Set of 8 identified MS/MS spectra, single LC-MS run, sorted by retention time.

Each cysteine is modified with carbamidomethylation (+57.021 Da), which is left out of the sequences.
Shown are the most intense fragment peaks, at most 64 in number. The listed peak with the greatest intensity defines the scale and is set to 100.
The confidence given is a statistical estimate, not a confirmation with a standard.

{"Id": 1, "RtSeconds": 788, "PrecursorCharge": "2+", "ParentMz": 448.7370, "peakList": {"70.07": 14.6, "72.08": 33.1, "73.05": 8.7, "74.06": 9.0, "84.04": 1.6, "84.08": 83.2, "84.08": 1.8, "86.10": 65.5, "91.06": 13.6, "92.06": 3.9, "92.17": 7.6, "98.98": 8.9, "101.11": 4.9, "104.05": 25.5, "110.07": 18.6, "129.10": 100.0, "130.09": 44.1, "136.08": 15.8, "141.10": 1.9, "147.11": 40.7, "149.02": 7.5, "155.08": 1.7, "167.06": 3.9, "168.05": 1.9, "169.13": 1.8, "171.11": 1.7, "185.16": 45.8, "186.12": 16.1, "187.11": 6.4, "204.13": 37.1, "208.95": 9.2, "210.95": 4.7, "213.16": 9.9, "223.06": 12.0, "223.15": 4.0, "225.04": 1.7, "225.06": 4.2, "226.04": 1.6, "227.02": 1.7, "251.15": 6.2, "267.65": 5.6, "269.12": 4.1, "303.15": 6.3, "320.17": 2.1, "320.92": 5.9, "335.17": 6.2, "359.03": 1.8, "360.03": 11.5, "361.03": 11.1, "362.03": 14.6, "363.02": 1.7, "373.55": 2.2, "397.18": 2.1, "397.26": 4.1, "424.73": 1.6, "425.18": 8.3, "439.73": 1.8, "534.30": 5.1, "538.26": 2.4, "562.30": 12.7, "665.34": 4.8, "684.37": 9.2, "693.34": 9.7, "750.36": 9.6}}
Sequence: YRELMGK [98%]
PTMs: none
Elemental formula: C39H65N11O11S
Bonds covered: 4 of 6
Taxon: Aliivibrio salmonicida
What each peak is: E-H2O immonium = 84.04, K-NH3 immonium = 84.08, L/I immonium = 86.10, K immonium = 101.11, M immonium = 104.05, y(1)-H2O = 129.10, y(1)-NH3 = 130.09, Y immonium = 136.08, y(1) = 147.11, y(2)-H2O = 186.12, y(2)-NH3 = 187.11, y(2) = 204.13, b(2)-NH3 = 303.15, b(2) = 320.17, y(3) = 335.17, p-H2O++ = 439.73, a(4) = 534.30, b(4) = 562.30, a(5) = 665.34, b(5) = 693.34, b(6) = 750.36

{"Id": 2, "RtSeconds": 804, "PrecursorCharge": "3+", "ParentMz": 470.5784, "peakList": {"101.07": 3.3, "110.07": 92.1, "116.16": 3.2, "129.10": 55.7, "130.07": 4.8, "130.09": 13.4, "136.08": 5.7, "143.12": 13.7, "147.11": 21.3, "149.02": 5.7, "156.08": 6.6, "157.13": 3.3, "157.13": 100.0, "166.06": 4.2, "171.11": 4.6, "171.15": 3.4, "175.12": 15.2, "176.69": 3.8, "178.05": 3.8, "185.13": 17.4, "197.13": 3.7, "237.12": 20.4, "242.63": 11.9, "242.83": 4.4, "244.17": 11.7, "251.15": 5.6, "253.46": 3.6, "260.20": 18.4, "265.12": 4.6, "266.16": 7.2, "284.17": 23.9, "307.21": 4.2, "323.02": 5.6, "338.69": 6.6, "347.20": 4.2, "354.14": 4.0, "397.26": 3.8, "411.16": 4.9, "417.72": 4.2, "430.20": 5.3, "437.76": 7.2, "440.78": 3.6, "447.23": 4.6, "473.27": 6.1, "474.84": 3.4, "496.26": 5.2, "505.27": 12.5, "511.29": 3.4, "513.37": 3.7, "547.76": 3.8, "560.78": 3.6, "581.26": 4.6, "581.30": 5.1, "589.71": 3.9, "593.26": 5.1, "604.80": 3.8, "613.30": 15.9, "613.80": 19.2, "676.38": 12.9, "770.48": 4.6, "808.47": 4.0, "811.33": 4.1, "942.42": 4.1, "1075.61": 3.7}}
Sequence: ALSEHGVM[Oxidation]TAIHK [99%]
PTMs: oxidation on M8
Elemental formula: C60H100N18O19S
Bonds covered: 5 of 12
Taxon: Aliivibrio salmonicida
What each peak is: H immonium = 110.07, y(1)-H2O = 129.10, y(1)-NH3 = 130.09, y(1) = 147.11, a(2) = 157.13, b(2) = 185.13, a(3) = 244.17, internal-IH = 251.15, y(2)-H2O = 266.16, y(2) = 284.17, internal-SEH = 354.14, y(3) = 397.26, internal-SEHG = 411.16, y(9)-CH4SO++ = 473.27, y(9)-H2O++ = 496.26, y(9)++ = 505.27, y(10)-H2O++ = 560.78, y(11)-CH4SO++ = 581.30, y(11)++ = 613.30, y(11)++ iso1 = 613.80, y(8)-CH4SO = 808.47

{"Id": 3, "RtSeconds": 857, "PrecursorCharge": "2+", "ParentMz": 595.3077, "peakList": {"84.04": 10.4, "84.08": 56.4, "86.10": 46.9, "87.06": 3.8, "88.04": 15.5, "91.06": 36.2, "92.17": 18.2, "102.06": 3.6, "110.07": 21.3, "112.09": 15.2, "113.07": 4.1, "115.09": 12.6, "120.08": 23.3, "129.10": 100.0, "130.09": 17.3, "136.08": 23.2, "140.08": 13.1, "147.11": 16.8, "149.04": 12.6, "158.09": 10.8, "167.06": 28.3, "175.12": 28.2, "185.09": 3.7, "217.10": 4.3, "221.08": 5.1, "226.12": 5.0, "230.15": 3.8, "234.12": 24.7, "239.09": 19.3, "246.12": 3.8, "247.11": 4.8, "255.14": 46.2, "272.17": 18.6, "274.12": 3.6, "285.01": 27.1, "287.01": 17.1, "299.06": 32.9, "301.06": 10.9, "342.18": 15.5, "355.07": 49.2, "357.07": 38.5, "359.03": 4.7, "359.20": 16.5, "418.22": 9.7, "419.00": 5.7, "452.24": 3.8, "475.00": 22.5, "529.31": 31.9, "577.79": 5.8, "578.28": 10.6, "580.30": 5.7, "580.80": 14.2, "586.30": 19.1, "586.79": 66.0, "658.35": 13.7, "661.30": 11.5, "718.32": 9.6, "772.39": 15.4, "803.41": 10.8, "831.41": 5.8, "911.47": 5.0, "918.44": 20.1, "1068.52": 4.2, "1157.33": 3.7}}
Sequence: NFRNEGLSPR [99%]
PTMs: none
Elemental formula: C50H80N18O16
Bonds covered: 7 of 9
Taxon: Aliivibrio salmonicida
What each peak is: E-H2O immonium = 84.04, L/I immonium = 86.10, a(1) = 87.06, E immonium = 102.06, R-NH3 immonium = 112.09, F immonium = 120.08, y(1)-NH3 = 158.09, y(1) = 175.12, a(2) = 234.12, y(2)-NH3 = 255.14, y(2) = 272.17, y(3)-NH3 = 342.18, y(3) = 359.20, b(3) = 418.22, y(5) = 529.31, p-H2O++ = 586.30, p-NH3++ = 586.79, y(6) = 658.35, b(5) = 661.30, b(6) = 718.32, y(7) = 772.39, a(7) = 803.41, b(7) = 831.41, y(8)-NH3 = 911.47, b(8) = 918.44

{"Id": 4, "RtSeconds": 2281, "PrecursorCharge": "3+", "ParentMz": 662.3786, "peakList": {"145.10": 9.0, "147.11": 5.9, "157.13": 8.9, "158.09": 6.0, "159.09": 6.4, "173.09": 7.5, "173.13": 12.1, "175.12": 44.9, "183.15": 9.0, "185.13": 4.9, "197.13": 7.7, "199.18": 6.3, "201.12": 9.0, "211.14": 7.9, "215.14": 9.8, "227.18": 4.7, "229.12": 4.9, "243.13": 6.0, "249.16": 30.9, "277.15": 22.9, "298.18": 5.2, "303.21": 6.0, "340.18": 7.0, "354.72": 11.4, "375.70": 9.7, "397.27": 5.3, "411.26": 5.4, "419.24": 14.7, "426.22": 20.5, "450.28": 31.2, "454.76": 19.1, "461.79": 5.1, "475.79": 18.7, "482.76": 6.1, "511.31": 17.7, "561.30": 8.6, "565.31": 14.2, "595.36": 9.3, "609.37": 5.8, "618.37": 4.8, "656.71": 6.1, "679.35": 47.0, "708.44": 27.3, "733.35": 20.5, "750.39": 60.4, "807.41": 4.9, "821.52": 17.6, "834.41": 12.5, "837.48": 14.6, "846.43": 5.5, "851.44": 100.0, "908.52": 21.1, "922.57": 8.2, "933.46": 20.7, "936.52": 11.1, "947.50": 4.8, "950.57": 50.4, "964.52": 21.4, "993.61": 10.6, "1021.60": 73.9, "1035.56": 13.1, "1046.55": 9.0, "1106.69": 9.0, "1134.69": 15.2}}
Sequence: LPIRVELEALTANDFKR [99%]
PTMs: none
Elemental formula: C89H149N25O26
Bonds covered: 13 of 16
Taxon: Aliivibrio salmonicida
What each peak is: internal-TA-CO = 145.10, internal-AL-CO = 157.13, y(1)-NH3 = 158.09, internal-TA = 173.09, y(1) = 175.12, a(2) = 183.15, internal-AL = 185.13, internal-LT-H2O = 197.13, internal-VE-CO = 201.12, b(2) = 211.14, internal-LT = 215.14, internal-VE = 229.12, internal-EL = 243.13, y(2) = 303.21, y(5)++ = 340.18, b(6)++ = 354.72, y(6)++ = 375.70, b(7)++ = 411.26, y(7)++ = 426.22, y(3) = 450.28, b(8)++ = 475.79, y(8)++ = 482.76, b(9)++ = 511.31, y(4) = 565.31, internal-PIRVE = 595.36, b(11)-H2O++ = 609.37, b(11)++ = 618.37, p-NH3+++ = 656.71, y(5) = 679.35, b(6) = 708.44, y(6) = 750.39, b(7) = 821.52, y(7)-NH3 = 834.41, y(7) = 851.44, a(8) = 922.57, y(16)++ = 936.52, y(8)-NH3 = 947.50, b(8) = 950.57, y(8) = 964.52, a(9) = 993.61, b(9) = 1021.60, y(9) = 1035.56, a(10) = 1106.69, b(10) = 1134.69
Likely co-fragmented peptide: LYISLGDATVDR [z=2] - b(2) = 277.15, y(5) = 561.30, y(7) = 733.35, y(8) = 846.43, y(9) = 933.46, y(10) = 1046.55

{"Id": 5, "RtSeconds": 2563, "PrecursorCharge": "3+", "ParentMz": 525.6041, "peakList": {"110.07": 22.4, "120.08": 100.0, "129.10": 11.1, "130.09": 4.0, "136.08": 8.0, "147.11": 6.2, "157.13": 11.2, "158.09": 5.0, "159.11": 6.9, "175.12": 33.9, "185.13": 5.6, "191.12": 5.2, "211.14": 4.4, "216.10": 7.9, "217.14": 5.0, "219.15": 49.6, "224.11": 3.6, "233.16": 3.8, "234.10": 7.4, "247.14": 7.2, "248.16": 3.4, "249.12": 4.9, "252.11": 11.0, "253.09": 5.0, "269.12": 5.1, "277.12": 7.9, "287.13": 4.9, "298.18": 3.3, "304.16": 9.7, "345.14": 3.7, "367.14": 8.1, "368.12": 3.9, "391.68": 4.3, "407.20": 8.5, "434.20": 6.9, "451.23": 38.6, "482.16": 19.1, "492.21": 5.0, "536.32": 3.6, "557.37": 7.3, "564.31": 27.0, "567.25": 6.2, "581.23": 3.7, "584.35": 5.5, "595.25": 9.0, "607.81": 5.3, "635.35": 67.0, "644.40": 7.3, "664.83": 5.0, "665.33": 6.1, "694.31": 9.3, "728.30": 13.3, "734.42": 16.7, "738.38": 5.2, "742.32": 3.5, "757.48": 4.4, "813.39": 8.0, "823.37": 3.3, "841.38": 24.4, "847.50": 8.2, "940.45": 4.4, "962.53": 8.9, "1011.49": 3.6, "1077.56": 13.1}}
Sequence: FVGGHDDLVALFER [99%]
PTMs: none
Elemental formula: C72H107N19O21
Bonds covered: 10 of 13
Taxon: Aliivibrio salmonicida
What each peak is: H immonium = 110.07, F immonium = 120.08, internal-AL-CO = 157.13, y(1)-NH3 = 158.09, y(1) = 175.12, internal-AL = 185.13, a(2) = 219.15, b(2) = 247.14, internal-FE-CO = 249.12, internal-GGH = 252.11, internal-HD = 253.09, internal-FE = 277.12, y(2)-NH3 = 287.13, internal-GGHD = 367.14, internal-HDD = 368.12, y(3)-NH3 = 434.20, y(3) = 451.23, y(4) = 564.31, y(10)++ = 607.81, y(5) = 635.35, y(12)++ = 664.83, y(12)++ iso1 = 665.33, b(7) = 728.30, y(6) = 734.42, a(8) = 813.39, b(8)-H2O = 823.37, b(8) = 841.38, y(7) = 847.50, b(9) = 940.45, y(8) = 962.53, b(10) = 1011.49, y(9) = 1077.56
Likely co-fragmented peptide: SQEFISQLSPLVTK [z=3] - y(1) = 147.11, b(2) = 216.10, y(2) = 248.16, b(3) = 345.14, b(4) = 492.21, y(5) = 557.37, y(6) = 644.40, y(7) = 757.48

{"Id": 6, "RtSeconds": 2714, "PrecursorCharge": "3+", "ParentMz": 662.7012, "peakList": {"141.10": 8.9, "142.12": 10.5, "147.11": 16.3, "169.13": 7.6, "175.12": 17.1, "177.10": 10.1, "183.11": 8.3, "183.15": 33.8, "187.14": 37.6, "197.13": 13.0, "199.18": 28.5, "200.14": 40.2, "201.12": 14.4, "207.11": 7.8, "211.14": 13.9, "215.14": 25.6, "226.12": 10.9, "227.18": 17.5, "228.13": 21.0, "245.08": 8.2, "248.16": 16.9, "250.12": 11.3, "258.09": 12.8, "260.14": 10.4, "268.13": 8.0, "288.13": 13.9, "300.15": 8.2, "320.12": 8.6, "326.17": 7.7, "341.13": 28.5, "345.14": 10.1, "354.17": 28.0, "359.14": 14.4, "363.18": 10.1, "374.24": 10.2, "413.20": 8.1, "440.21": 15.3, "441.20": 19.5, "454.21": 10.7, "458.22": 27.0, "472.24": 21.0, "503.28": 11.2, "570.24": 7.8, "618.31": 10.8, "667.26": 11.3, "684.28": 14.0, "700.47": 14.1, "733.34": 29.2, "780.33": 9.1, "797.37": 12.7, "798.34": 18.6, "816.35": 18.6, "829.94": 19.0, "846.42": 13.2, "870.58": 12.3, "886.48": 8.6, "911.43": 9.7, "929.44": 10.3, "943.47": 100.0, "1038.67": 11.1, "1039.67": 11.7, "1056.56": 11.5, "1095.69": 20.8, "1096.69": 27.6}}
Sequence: LTISFDEAHKLEQLITK [90%]
PTMs: none
Elemental formula: C90H148N22O28
Bonds covered: 4 of 16
Taxon: Aliivibrio salmonicida
What each peak is: y(1) = 147.11, a(2) = 187.14, b(2)-H2O = 197.13, b(2) = 215.14, y(2) = 248.16, y(14)++ = 829.94, y(15)++ = 886.48
Likely co-fragmented peptide: QTDIPCTIIPIDDENIK [z=3] - b(3) = 345.14, y(3) = 374.24, b(4) = 458.22, y(4) = 503.28, y(5) = 618.31, y(6) = 733.34, b(7) = 816.35, y(7) = 846.42, b(8) = 929.44, y(8) = 943.47, y(9) = 1056.56

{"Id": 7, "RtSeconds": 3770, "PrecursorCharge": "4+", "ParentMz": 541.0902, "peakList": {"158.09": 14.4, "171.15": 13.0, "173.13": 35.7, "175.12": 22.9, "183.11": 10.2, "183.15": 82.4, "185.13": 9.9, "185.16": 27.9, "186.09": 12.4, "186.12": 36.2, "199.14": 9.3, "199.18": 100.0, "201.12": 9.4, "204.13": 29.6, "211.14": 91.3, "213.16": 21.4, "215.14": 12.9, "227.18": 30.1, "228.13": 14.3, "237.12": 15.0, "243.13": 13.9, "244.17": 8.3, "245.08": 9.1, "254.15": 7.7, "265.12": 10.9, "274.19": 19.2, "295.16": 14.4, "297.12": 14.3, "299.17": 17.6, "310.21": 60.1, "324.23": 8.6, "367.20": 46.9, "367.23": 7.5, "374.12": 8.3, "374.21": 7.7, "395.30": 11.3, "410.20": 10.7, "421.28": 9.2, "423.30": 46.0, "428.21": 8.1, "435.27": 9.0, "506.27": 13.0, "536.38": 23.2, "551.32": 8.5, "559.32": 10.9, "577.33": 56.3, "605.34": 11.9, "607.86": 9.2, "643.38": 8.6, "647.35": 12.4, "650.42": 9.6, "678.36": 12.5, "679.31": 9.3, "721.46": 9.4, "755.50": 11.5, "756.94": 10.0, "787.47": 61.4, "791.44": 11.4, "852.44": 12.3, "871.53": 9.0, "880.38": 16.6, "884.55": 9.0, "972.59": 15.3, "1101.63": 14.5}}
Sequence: LIPLVILNALEGKPLPIYGK [99%]
PTMs: none
Elemental formula: C105H177N23O25
Bonds covered: 12 of 19
Taxon: Aliivibrio salmonicida
What each peak is: y(2)-H2O = 186.12, a(2) = 199.18, y(2) = 204.13, b(2) = 227.18, internal-LNA = 299.17, internal-PLV = 310.21, b(3) = 324.23, y(3) = 367.20, internal-PIY = 374.21, internal-PLPI = 421.28, internal-IPLV = 423.30, internal-NALE = 428.21, b(5) = 536.38, y(10)++ = 551.32, y(5) = 577.33, y(11)++ = 607.86, y(12)++ = 643.38, internal-PLVILN = 650.42, y(14)++ = 756.94, y(7) = 787.47, y(9) = 972.59, y(10) = 1101.63

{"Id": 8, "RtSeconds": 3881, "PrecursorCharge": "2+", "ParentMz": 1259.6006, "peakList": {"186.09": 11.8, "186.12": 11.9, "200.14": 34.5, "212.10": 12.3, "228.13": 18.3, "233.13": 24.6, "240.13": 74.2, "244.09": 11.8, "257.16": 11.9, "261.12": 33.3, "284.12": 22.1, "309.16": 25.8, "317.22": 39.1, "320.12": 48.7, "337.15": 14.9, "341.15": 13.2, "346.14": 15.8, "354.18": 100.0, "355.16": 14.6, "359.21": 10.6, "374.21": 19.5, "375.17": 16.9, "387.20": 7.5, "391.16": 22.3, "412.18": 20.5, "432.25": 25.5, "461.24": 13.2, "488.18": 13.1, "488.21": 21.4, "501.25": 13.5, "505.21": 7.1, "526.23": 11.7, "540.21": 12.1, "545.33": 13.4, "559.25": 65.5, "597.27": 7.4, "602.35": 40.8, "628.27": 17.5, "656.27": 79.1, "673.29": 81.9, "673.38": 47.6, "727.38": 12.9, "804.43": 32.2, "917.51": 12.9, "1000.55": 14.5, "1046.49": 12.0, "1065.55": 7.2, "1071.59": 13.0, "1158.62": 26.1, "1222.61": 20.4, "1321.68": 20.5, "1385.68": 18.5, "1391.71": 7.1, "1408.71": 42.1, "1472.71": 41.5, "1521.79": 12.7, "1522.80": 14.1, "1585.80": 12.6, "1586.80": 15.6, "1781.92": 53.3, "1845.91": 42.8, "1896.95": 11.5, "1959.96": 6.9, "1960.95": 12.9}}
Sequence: FGDPAANPYLSYSAM[Oxidation]LMAGLDGIK [99%]
PTMs: oxidation on M15
Elemental formula: C113H172N26O35S2
Bonds covered: 15 of 23
Taxon: Aliivibrio salmonicida
What each peak is: internal-AN = 186.09, internal-NP = 212.10, internal-PY-CO = 233.13, internal-PAA = 240.13, internal-PY = 261.12, internal-DPA = 284.12, y(3) = 317.22, b(3) = 320.12, internal-GDPA = 341.15, internal-PAAN = 354.18, internal-DPAA = 355.16, internal-PYL = 374.21, internal-NPY = 375.17, y(4) = 432.25, internal-PYLS = 461.24, b(5) = 488.21, y(5) = 545.33, b(6) = 559.25, y(6) = 602.35, b(7)-NH3 = 656.27, b(7) = 673.29, y(7) = 673.38, y(8) = 804.43, y(9) = 917.51, y(10)-CH4SO = 1000.55, b(10) = 1046.49, y(11)-CH4SO = 1071.59, y(12)-CH4SO = 1158.62, y(12) = 1222.61, y(13)-CH4SO = 1321.68, y(13) = 1385.68, y(14)-CH4SO = 1408.71, y(14) = 1472.71, y(15)-CH4SO = 1521.79, y(15)-CH4SO iso1 = 1522.80, y(15) = 1585.80, y(15) iso1 = 1586.80, y(17)-CH4SO = 1781.92, y(17) = 1845.91, y(18) = 1959.96, y(18) iso1 = 1960.95

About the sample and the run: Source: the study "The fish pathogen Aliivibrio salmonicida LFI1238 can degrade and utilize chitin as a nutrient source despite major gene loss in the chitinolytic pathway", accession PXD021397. Sample: Aliivibrio salmonicida LFI1238. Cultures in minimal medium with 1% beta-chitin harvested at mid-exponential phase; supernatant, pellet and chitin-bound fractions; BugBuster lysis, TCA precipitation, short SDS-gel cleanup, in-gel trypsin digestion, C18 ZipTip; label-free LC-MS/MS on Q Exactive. Recorded for this sample: strain: LFI1238; medium: minimal medium with 1% beta-chitin as sole carbon source; time: mid-exponential phase. Protein digestion was performed with trypsin. The measurements used Q Exactive as the mass spectrometer and HCD for fragmentation.